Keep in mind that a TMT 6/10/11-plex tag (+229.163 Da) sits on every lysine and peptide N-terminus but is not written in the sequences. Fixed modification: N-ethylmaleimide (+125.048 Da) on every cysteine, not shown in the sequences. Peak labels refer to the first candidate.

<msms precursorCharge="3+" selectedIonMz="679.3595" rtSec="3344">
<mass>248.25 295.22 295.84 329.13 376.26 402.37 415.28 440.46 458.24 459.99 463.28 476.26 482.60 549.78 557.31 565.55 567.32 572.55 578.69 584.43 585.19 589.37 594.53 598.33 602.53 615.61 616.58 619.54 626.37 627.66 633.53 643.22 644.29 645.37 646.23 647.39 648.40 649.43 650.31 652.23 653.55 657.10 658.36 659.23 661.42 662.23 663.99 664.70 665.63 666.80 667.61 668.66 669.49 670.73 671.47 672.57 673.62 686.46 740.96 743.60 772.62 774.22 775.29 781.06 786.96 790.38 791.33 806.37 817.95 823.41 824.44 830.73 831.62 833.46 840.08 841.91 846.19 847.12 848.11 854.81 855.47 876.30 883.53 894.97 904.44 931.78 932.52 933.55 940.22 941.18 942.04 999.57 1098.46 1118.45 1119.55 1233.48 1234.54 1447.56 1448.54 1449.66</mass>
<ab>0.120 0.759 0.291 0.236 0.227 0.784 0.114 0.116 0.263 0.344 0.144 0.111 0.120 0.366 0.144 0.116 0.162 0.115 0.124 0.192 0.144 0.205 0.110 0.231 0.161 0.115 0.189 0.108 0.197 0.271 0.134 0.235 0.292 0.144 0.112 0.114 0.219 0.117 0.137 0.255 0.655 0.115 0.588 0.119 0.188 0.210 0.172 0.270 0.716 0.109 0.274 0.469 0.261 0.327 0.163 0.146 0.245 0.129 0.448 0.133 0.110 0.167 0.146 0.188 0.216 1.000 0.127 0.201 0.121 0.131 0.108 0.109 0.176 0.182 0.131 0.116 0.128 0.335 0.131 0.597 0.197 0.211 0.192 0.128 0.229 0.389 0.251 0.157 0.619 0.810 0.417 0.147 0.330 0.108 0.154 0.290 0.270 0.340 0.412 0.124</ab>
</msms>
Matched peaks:
* 295.22 = y3++
* 402.37 = y5++ or y9+++
* 458.24 = b2
* 459.99 = y6++
* 589.37 = y3
* 602.53 = y9++
* 658.36 = a3
* 673.62 = parent-H2O+++
* 686.46 = b3 or y4-H2O
* 790.38 = y11++
* 833.46 = b4
* 931.78 = b12++
* 932.52 = b5
* 933.55 = b5 isotope
* 1118.45 = b7
* 1233.48 = b8
* 1234.54 = b8 isotope
* 1447.56 = b10
Ranked matches:
* DLCFVGEDVDGKR [very high]
Mods: only the fixed ones; Molecular formula: C83[13C]8H144N20[15N]2O28S; Monoisotopic mass: 2035.0450 Da; Mass error: +5.7 ppm; Explained intensity: 27%; Bonds covered: 7 of 12; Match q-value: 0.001; Protein: CTP synthase 2 (Ctps2, P70303); Protein positions: 496-508; Stretches of unproven order: D1-L2, C3-F4, G6-E7, V9-D10, G11-K12

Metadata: The biological source of the sample is Mus musculus. The proteins underwent trypsin digestion. Instrument: LTQ Orbitrap Velos (fragmentation by CID). The fragment scans are low resolution (about ±0.5 m/z).